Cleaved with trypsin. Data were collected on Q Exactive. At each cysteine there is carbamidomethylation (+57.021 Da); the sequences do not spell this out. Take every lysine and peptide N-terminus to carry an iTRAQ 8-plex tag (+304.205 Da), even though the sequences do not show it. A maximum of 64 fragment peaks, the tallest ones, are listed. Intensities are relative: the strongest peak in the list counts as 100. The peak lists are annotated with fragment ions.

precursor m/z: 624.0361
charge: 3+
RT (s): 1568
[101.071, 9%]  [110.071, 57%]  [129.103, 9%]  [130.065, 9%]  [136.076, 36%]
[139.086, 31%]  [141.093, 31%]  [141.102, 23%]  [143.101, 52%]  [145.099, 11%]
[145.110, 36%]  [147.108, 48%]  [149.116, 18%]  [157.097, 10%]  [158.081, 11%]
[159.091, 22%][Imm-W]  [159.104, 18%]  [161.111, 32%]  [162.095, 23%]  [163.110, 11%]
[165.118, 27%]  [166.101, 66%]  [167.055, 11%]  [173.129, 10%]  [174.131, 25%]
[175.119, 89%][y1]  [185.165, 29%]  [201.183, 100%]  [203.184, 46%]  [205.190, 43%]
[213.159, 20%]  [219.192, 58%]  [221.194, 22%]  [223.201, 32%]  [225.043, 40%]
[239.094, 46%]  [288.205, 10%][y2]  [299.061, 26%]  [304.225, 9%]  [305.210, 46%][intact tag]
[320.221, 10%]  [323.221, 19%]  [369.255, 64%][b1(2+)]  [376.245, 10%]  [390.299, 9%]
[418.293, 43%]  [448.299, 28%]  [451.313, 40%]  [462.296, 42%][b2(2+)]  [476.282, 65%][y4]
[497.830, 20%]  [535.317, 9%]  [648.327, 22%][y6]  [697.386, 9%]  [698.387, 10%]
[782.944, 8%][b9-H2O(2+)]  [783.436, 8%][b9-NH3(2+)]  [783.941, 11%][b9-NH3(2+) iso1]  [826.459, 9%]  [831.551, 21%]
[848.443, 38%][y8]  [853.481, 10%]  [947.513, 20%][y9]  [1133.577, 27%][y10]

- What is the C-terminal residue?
  Arginine (R)

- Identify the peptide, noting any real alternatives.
  KWVTVGDTSLR
Probability: 99%

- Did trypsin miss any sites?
  1 skipped, after K1.